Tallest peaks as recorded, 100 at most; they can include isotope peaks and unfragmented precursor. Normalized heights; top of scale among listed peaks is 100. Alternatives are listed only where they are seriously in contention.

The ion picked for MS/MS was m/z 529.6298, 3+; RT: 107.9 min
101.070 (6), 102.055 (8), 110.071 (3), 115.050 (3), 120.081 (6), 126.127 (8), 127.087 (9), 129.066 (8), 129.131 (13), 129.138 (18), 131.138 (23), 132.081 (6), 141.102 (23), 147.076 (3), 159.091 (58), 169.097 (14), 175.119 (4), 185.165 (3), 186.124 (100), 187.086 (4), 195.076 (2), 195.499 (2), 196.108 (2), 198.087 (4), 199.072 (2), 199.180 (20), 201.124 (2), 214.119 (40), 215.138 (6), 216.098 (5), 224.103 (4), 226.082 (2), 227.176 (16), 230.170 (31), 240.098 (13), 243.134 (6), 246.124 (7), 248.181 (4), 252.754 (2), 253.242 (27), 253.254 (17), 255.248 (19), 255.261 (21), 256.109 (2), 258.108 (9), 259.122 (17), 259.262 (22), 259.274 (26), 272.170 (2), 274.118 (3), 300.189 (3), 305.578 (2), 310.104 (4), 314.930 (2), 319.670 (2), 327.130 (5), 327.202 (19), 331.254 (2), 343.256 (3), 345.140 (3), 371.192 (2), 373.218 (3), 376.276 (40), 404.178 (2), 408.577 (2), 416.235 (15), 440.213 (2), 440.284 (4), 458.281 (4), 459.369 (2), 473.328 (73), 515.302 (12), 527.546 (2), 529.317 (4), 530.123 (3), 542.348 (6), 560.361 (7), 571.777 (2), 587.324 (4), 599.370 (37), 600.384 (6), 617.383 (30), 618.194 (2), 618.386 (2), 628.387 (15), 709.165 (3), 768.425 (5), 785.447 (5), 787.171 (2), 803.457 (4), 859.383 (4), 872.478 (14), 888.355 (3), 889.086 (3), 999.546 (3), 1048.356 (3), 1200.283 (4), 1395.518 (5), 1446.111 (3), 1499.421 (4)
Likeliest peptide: NVIIEQSWGSPK(tmt)
How sure: 99%
Could also be: none
Modified residues: a TMT 6/10/11-plex tag on K12
Calculated mass: 1585.8667 Da
Mass error: +0.5 ppm
Share of listed intensity explained: 63%
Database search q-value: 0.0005
Source protein: Chaperonin GroEL (MGAL_10B065034, A0A8B6GSX9)
Position in protein: 59-70
Organism: Mytilus galloprovincialis
Precursor neutral mass: 1585.868 Da
Residues whose order the peaks leave open: N1-V2, E5-S7
Fragment annotation: a2 = 186.12; y2 = 473.33; immonium W = 159.09; y1 = 376.28; b2 = 214.12; y4-18 = 599.37; cleaved tag = 230.17; y4 = 617.38; reporter ion = 131.14; int(II-28) = 199.18; b3 = 327.20; reporter ion = 129.14; int(II) = 227.18; y6-18 = 872.48; reporter ion = 129.13; int(EQ-18) = 240.10; int(EQ) = 258.11; reporter ion = 126.13; immonium E = 102.06; y3 = 560.36; int(SW-28) = 246.12; y3-18 = 542.35; int(IE-28) = 215.14; int(IE) = 243.13; immonium Q = 101.07; int(EQS-18) = 327.13; int(QS) = 216.10; y5-18 = 785.45; y5 = 803.46; int(QS-18) = 198.09; b4 = 440.28; int(EQS) = 345.14; int(SW) = 274.12; y4-18^2+ = 300.19; int(SW-18) = 256.11; b2-18 = 196.11; y3-17^2+ = 272.17; int(IEQ) = 371.19; y4 iso1 = 618.39

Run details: Species: Mytilus galloprovincialis. Sample conditions: material: oocytes; multiplexed conditions: seawater control, DMSO 1.5 M, ethylene glycol 1.5 M, each cryoprotectant with flash freezing or monitored slow freezing; fraction: 4. Cleaved with trypsin. Spectra were acquired on LTQ Orbitrap Elite.